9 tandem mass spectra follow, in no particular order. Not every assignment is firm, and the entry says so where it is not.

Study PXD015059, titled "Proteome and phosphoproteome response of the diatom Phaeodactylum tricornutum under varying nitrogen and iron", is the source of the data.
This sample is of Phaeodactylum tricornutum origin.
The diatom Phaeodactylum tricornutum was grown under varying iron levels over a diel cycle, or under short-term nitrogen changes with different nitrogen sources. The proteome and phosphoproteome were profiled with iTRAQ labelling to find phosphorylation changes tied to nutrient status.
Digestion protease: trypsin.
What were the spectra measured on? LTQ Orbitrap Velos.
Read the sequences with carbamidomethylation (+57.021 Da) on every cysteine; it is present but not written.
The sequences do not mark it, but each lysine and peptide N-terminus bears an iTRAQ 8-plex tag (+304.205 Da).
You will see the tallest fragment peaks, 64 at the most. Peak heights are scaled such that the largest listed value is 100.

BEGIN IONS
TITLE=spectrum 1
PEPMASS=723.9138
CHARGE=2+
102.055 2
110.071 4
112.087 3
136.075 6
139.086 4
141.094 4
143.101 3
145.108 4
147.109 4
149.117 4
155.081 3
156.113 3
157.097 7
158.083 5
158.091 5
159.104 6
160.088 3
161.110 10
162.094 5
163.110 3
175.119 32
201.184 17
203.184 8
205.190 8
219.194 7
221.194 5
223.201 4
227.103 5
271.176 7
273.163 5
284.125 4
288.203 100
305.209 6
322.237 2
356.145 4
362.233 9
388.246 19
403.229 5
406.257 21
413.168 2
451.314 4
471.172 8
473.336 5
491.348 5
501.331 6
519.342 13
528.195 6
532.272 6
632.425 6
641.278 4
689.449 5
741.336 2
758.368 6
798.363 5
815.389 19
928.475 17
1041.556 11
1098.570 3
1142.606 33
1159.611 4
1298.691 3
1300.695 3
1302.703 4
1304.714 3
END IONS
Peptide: TILGPEEN(deam)IR
Posterior probability: 99%
Close rivals: none close
Annotation: 102.055 = imm. E; 112.087 = imm. R-17; 155.081 = internal GP; 158.091 = y1-17; 175.119 = y1; 227.103 = internal PE; 271.176 = y2-17; 284.125 = internal GPE; 288.203 = y2; 356.145 = internal PEE; 403.229 = y3; 406.257 = b1; 413.168 = internal GPEE; 471.172 = internal PEEN(deam); 491.348 = a2; 501.331 = b2-18; 519.342 = b2; 532.272 = y4; 632.425 = b3; 689.449 = b4; 741.336 = y6-17; 758.368 = y6; 798.363 = y7-17; 815.389 = y7; 928.475 = y8; 1041.556 = y9; 1159.611 = b8

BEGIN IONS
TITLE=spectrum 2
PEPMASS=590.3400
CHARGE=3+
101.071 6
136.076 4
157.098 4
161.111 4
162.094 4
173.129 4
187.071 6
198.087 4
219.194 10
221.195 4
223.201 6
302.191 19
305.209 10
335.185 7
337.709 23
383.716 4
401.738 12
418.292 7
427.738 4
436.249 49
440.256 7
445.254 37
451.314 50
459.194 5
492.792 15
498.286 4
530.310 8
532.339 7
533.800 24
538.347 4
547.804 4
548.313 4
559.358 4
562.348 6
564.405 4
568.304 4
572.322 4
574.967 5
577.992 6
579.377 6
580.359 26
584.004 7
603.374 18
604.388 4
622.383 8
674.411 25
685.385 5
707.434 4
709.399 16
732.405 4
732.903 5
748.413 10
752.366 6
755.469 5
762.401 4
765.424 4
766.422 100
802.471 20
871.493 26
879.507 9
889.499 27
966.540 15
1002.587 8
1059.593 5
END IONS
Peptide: INAAQSLGEEK picked at isotope +1
Posterior probability: 99%
Close rivals: none close
Annotation: 101.071 = imm. Q; 187.071 = internal GE; 305.209 = cleaved tag; 383.716 = y4^2+; 418.292 = b1; 440.256 = y5^2+; 451.314 = y1; 532.339 = b2; 547.804 = y7^2+; 562.348 = y2-18; 580.359 = y2; 584.004 = prec-18^3+; 603.374 = b3; 674.411 = b4; 709.399 = y3; 748.413 = y4-18; 766.422 = y4; 802.471 = b5; 871.493 = b6-18; 879.507 = y5; 889.499 = b6; 966.540 = y6; 1002.587 = b7; 1059.593 = b8

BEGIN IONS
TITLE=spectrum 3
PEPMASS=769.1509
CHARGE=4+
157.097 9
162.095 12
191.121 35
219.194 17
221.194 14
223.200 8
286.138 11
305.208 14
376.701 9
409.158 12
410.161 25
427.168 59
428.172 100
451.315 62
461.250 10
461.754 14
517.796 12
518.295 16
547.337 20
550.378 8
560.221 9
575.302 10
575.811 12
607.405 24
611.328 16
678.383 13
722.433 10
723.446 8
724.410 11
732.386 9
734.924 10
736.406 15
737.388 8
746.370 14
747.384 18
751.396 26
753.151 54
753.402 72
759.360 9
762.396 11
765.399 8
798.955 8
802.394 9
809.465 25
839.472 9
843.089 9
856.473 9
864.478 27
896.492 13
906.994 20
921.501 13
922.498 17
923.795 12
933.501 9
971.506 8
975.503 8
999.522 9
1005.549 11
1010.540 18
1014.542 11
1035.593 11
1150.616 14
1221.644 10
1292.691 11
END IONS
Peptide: IPSDEEASQTDQLGSKNETFLR
Posterior probability: 85%
Close rivals: another sequence or form - 15%
Annotation: 678.383 = y9^2+; 734.924 = y10^2+; 798.955 = y11^2+; 856.473 = y12^2+; 906.994 = y13^2+; 975.503 = b6; 1005.549 = y15-18^2+; 1014.542 = y15^2+

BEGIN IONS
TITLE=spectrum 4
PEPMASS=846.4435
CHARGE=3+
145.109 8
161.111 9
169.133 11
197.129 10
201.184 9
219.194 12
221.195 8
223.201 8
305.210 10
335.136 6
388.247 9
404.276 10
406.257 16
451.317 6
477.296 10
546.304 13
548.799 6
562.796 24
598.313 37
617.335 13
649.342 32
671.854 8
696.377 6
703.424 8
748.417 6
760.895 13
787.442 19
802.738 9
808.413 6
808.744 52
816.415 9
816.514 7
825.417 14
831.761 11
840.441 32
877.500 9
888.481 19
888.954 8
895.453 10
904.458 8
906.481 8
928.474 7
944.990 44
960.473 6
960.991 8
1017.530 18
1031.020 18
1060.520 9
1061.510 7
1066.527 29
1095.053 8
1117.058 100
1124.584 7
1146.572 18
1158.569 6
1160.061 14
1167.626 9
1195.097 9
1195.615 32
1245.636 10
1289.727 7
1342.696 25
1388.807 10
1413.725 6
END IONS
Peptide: none found

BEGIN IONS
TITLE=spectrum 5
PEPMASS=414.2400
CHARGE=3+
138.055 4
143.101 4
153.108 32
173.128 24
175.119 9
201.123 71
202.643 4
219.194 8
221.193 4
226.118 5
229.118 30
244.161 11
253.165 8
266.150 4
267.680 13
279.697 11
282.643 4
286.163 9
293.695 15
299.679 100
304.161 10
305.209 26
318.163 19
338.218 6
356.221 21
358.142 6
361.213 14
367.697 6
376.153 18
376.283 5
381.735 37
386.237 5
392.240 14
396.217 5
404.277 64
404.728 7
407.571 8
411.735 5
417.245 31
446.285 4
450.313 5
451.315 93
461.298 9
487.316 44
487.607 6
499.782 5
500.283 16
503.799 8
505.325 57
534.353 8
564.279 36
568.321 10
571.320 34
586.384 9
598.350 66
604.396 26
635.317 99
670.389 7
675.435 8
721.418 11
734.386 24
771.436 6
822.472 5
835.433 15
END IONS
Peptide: VTVAM(ox)LER picked at isotope +2
Posterior probability: 99%
Close rivals: none close
Annotation: 175.119 = y1; 282.643 = y4^2+; 286.163 = y5-64^2+; 304.161 = y2; 318.163 = y5^2+; 367.697 = y6^2+; 376.283 = a1; 392.240 = prec-64^3+; 404.277 = b1; 407.571 = prec-18^3+; 417.245 = y3; 487.316 = b2-18; 500.283 = y4-64; 505.325 = b2; 564.279 = y4; 571.320 = y5-64; 586.384 = b3-18; 604.396 = b3; 635.317 = y5; 670.389 = y6-64; 675.435 = b4; 734.386 = y6; 771.436 = y7-64; 822.472 = b5; 835.433 = y7

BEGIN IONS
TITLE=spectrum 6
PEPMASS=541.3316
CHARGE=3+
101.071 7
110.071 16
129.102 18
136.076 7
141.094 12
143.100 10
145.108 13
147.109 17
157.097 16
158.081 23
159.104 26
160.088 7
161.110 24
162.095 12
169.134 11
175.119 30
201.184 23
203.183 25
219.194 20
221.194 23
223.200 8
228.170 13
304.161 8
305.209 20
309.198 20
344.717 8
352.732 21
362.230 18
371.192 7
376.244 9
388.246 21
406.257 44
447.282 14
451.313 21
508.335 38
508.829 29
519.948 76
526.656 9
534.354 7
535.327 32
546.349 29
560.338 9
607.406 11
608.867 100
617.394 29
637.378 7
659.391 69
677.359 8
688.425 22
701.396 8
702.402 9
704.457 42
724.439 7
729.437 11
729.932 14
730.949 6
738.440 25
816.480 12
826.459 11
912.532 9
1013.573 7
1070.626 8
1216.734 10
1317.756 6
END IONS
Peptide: AAVAAQTPVGK picked at isotope +1
Posterior probability: 90%
Close rivals: none close
Annotation: 101.071 = imm. Q; 305.209 = cleaved tag; 352.732 = y4^2+; 376.244 = b1; 447.282 = b2; 451.313 = y1; 508.335 = y2; 535.327 = prec-17^3+; 546.349 = b3; 607.406 = y3; 617.394 = b4; 688.425 = b5; 704.457 = y4; 816.480 = b6

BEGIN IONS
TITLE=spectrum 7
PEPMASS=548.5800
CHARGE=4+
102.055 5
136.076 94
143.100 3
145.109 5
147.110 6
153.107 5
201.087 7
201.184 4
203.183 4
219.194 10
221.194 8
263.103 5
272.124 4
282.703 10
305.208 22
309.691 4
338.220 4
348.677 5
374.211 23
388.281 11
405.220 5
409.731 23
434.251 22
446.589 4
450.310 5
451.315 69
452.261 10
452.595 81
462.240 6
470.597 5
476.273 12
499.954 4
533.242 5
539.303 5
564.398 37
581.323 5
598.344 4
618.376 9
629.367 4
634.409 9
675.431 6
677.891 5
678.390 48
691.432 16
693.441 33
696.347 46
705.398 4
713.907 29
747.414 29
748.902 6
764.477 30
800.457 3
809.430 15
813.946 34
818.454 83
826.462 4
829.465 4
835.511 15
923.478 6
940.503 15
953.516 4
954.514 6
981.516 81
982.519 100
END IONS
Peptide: EFDLNKAAELK picked at isotope +1
Posterior probability: 99%
Close rivals: none close
Annotation: 102.055 = imm. E; 272.124 = internal AAE; 282.703 = y2^2+; 305.208 = cleaved tag; 338.220 = y3-18^2+; 434.251 = b1; 451.315 = y1; 564.398 = y2; 581.323 = b2; 634.409 = y6^2+; 675.431 = y3-18; 678.390 = b6^2+; 691.432 = y7^2+; 693.441 = y3; 696.347 = b3; 705.398 = b7-17^2+; 713.907 = b7^2+; 764.477 = y4; 809.430 = b4; 813.946 = b9^2+; 835.511 = y5; 923.478 = b5

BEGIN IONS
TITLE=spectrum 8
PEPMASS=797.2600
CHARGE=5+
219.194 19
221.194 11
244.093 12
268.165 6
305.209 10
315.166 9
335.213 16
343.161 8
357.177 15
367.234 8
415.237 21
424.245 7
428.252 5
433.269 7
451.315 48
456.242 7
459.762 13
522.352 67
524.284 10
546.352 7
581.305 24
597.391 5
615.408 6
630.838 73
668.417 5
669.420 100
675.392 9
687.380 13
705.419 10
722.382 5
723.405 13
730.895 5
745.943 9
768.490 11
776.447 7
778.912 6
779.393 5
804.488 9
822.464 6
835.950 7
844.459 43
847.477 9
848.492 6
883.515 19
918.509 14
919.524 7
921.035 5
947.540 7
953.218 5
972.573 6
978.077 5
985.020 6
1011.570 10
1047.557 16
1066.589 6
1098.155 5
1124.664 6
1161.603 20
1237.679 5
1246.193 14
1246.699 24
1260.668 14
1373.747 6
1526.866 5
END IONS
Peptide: QLETAAENVLSNLVTNGKPVAVLQDVFAK picked at isotope +1
Posterior probability: 75%
Close rivals: QLETAAENVLSNLVTN(deam)GKPVAVLQDVFAK - 15%; another sequence or form - 10%
Deamidation and a 13C precursor both add about 1 Da.
Annotation under the best match: 244.093 = internal EN; 268.165 = internal PVA; 305.209 = cleaved tag; 315.166 = internal LSN; 335.213 = y3^2+; 343.161 = internal ENV; 357.177 = internal LQD; 367.234 = internal PVAV; 433.269 = b1; 451.315 = y1; 456.242 = internal ENVL; 522.352 = y2; 546.352 = b2; 669.420 = y3; 675.392 = b3; 705.419 = internal TNGK; 745.943 = y11^2+; 768.490 = y4; 776.447 = b4; 847.477 = b5; 883.515 = y5; 918.509 = b6; 1011.570 = y6; 1047.557 = b7; 1098.155 = y15^2+; 1124.664 = y7; 1161.603 = b8; 1237.679 = b18-17^2+; 1246.193 = b18^2+; 1246.699 = b18^2+ isotope; 1260.668 = b9; 1373.747 = b10

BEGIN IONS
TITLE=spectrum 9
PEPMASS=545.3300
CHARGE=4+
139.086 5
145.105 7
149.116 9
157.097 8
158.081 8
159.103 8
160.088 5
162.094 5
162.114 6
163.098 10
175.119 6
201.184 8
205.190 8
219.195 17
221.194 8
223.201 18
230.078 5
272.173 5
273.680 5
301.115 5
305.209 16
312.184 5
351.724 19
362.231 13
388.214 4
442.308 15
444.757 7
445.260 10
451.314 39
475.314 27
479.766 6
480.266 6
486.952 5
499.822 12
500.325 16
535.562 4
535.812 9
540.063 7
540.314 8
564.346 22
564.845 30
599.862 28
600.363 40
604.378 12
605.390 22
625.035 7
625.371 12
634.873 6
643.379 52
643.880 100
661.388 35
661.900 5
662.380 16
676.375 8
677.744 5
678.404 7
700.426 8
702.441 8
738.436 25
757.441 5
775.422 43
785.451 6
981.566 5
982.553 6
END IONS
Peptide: EELVKNPGPPGK picked at isotope +1
Posterior probability: 98%
Close rivals: none close
Annotation: 305.209 = cleaved tag; 351.724 = y4^2+; 451.314 = y1; 604.378 = b5^2+; 605.390 = y3; 661.388 = b6^2+; 676.375 = b3; 702.441 = y4; 738.436 = b8^2+; 757.441 = b4-18